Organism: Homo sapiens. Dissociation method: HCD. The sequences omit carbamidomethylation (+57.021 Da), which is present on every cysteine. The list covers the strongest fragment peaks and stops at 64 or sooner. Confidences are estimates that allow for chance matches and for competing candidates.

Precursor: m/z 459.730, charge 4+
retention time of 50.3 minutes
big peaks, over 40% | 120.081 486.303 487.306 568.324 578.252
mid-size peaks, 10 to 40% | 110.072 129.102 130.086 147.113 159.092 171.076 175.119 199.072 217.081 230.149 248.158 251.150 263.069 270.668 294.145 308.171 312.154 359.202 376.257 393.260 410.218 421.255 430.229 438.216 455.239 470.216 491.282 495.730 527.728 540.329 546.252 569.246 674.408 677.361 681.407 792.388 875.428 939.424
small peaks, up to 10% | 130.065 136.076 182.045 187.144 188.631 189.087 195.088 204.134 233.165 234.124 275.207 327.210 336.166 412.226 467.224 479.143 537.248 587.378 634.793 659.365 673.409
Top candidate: LHGLFITDM[Oxidation]DWDTKK (0.99)
Formula: C83H126N20O25S
Theoretical neutral mass: 1834.8924 Da
Explained intensity: 66%
Cleavages seen: 13 of 14
Protein: Beta,beta-carotene 15,15'-dioxygenase (BCO1, Q9HAY6)
Location: 513-527
Precursor neutral mass: 1834.891 Da
Fragment annotation: 110.072 -> immonium H | 120.081 -> immonium F | 129.102 -> y1-H2O | 130.086 -> y1-NH3 | 147.113 -> y1 | 159.092 -> immonium W | 188.631 -> y3(2+) | 189.087 -> internal TD-CO | 195.088 -> internal HG | 199.072 -> internal TD-H2O | 217.081 -> internal TD | 230.149 -> internal TK | 251.150 -> b2 | 263.069 -> internal DM[Oxidation] | 275.207 -> y2 | 308.171 -> b3 | 376.257 -> y3 | 393.260 -> a4 | 421.255 -> b4 | 438.216 -> y7-CH4SO(2+) | 455.239 -> internal HGLF | 470.216 -> y7(2+) | 479.143 -> internal TDM[Oxidation]D | 491.282 -> y4 | 495.730 -> y8-CH4SO(2+) | 527.728 -> y8(2+) | 540.329 -> a5 | 546.252 -> y9-CH4SO(2+) | 568.324 -> b5 | 569.246 -> y9-H2O(2+) | 578.252 -> y9(2+) | 634.793 -> y10(2+) | 677.361 -> y5 | 681.407 -> b6 | 792.388 -> y6 | 875.428 -> y7-CH4SO | 939.424 -> y7